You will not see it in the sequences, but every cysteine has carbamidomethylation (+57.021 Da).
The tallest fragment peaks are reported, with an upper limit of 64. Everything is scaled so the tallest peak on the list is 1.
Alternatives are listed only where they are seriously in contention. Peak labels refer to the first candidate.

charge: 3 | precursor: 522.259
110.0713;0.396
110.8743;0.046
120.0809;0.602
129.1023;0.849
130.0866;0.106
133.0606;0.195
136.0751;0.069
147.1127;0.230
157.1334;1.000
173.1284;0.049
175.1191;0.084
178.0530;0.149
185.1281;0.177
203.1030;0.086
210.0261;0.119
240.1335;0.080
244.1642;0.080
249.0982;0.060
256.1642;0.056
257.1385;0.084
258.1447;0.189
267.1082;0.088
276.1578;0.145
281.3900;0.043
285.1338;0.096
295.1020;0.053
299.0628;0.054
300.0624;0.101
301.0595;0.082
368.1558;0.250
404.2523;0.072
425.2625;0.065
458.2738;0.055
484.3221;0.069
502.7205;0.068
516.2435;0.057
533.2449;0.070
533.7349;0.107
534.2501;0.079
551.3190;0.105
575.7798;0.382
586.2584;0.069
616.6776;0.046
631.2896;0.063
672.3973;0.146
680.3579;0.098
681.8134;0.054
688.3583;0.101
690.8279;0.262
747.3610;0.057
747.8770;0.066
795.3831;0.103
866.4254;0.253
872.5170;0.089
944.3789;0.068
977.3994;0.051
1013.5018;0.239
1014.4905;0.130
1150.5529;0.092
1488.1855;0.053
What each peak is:
* 147.1127 = y1+ +K
* 276.1578 = y2+ +E
* 404.2523 = y3+ +K
* 551.3190 = y4+ +F
* 680.3579 = y5+ +E
* 795.3831 = y6+ +D
* 866.4254 = y7+ +A
* 1013.5018 = y8+ +F
* 1150.5529 = y9+ +H
* 575.7798 = y9++
* 690.8279 = y11++ +TE
* 747.3610 = y12++ +L
* 185.1281 = b2+ +AL
* 129.1023 = y1-H2O+
* 130.0866 = y1-NH3+
* 258.1447 = y2-H2O+
* 631.2896 = y10-H2O++
* 681.8134 = y11-H2O++
* 157.1334 = a2+
* 249.0982 = internal EH-H2O
* 257.1385 = internal HF-CO
* 267.1082 = internal EH
* 285.1338 = internal HF
* 368.1558 = internal TEH
* 110.0713 = immonium H
* 120.0809 = immonium F
Putative peptide: ALTEHFADEFKEK, probability 99%
Calculated mass: 1563.7569 Da
Intensity explained: 69%
Backbone bonds with an ion: 11 of 12
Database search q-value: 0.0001
Taxon: Aspergillus brasiliensis
Observed mass: 1563.755 Da
Stretches of unproven order: T3-E4

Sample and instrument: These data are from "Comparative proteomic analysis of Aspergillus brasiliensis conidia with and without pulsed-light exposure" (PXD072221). organism=Aspergillus brasiliensis CBS 101740. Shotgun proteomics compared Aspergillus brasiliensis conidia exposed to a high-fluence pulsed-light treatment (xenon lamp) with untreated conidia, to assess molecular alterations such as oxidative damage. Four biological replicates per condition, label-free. Recorded for this sample: strain: CBS 101740; material: conidia; treatment: untreated control; dose: 0 J/cm2. The peptides result from digestion with trypsin. The spectra were recorded on Q Exactive HF.